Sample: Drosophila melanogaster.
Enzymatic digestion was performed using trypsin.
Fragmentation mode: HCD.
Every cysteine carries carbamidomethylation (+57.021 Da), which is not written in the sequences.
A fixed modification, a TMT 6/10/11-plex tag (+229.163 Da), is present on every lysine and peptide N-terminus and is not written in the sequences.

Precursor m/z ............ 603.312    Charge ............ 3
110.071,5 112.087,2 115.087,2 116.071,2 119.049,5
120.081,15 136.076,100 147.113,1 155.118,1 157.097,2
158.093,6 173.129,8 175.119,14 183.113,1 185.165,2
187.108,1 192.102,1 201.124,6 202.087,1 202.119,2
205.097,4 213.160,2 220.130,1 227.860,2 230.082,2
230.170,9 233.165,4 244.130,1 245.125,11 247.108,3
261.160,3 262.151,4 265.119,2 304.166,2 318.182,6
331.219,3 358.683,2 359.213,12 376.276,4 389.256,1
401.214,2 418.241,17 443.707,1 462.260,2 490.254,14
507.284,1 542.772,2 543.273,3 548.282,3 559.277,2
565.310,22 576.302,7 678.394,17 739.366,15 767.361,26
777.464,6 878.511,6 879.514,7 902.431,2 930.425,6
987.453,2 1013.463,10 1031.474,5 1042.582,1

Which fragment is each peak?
[(175.119, "y1 +R"), (262.151, "y2 +S"), (418.241, "y4 +GV"), (565.310, "y5 +F"), (678.394, "y6 +L"), (777.464, "y7 +V"), (878.511, "y8 +T"), (359.213, "b1 +E"), (490.254, "b2 +M"), (767.361, "b4 +NY"), (930.425, "b5 +Y"), (1031.474, "b6 +T"), (158.093, "y1-NH3"), (245.125, "y2-NH3"), (401.214, "y4-NH3"), (548.282, "y5-NH3"), (1013.463, "b6-H2O"), (331.219, "a1"), (462.260, "a2"), (576.302, "a3"), (739.366, "a4"), (902.431, "a5"), (157.097, "internal GV"), (173.129, "internal TV-CO"), (183.113, "internal TV-H2O"), (185.165, "internal VL-CO"), (187.108, "internal VS"), (201.124, "internal TV"), (205.097, "internal FG"), (213.160, "internal VL"), (233.165, "internal LF-CO"), (244.130, "internal GVS"), (247.108, "internal YT-H2O"), (261.160, "internal LF"), (265.119, "internal YT"), (304.166, "internal FGV"), (318.182, "internal LFG"), (112.087, "imm. R-NH3"), (120.081, "imm. F"), (136.076, "imm. Y"), (230.170, "tag ion")]

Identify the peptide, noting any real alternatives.
EMNYYTVLFGVSR
Certainty: firm, 99%

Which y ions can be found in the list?
y1, y2, y4, y5, y6, y7 and y8.